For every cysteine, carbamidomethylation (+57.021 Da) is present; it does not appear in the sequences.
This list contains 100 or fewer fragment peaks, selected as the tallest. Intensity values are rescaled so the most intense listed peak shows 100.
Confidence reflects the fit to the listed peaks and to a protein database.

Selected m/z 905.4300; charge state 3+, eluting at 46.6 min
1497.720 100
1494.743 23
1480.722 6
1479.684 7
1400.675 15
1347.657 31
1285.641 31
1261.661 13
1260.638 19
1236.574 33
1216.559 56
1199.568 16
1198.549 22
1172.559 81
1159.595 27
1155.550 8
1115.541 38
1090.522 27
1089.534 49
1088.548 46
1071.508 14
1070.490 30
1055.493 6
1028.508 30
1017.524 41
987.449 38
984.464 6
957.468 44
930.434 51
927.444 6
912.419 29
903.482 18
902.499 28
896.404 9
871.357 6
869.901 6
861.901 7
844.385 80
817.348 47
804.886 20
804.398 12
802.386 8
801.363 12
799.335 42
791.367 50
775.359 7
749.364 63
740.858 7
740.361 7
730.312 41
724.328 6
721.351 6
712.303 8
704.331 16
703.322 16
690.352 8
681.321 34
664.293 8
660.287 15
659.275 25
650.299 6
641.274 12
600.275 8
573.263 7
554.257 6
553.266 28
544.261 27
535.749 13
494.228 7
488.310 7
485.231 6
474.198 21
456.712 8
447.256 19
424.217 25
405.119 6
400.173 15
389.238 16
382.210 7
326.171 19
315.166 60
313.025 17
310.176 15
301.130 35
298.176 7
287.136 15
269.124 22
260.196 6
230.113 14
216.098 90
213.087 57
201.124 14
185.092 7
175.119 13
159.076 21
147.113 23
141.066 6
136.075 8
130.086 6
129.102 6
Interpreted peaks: 147.113 [y1] | 310.176 [y2] | 424.217 [y3] | 553.266 [y4] | 681.321 [y5] | 844.385 [y6] | 957.468 [y7] | 1028.508 [y8] | 1115.541 [y9] | 1172.559 [y10] | 1285.641 [y11] | 1400.675 [y12] | 1497.720 [y13] | 749.364 [y13++] | 301.130 [b2] | 659.275 [b6] | 730.312 [b7] | 817.348 [b8] | 930.434 [b9] | 987.449 [b10] | 494.228 [b10++] | 1216.559 [b12] | 129.102 [y1-H2O] | 130.086 [y1-NH3] | 664.293 [y5-NH3] | 740.361 [y13-H2O++] | 740.858 [y13-NH3++] | 804.886 [y14-NH3++] | 641.274 [b6-H2O] | 712.303 [b7-H2O] | 799.335 [b8-H2O] | 400.173 [b8-H2O++] | 912.419 [b9-H2O] | 456.712 [b9-H2O++] | 1070.490 [b11-H2O] | 535.749 [b11-H2O++] | 1198.549 [b12-H2O] | 600.275 [b12-NH3++] | 791.367 [b16-NH3++] | 869.901 [b18-H2O++] | 141.066 [internal AS-H2O] | 159.076 [internal AS] | 185.092 [internal PD-CO] | 201.124 [internal SL] | 213.087 [internal PD] | 216.098 [internal GSA] | 230.113 [internal TQ] | 269.124 [internal GTQ-H2O] | 287.136 [internal GTQ] | 326.171 [internal PDL] | 136.075 [imm(Y)]
Top candidate: YHGDSVASLGTQPDLGSALYQENYK at M+1
Chance of being right: 0.90
Next best: n/a
Modified residues: none
Molecular formula: C119H177N31O42
Calculated monoisotopic mass: 2712.2667 Da
Matched intensity: 65%
Organism: Homo sapiens
Order not shown by the fragments: Y1-H2, G3-V6, T11-Q12

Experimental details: Origin (species): Homo sapiens. The data were collected using HCD fragmentation.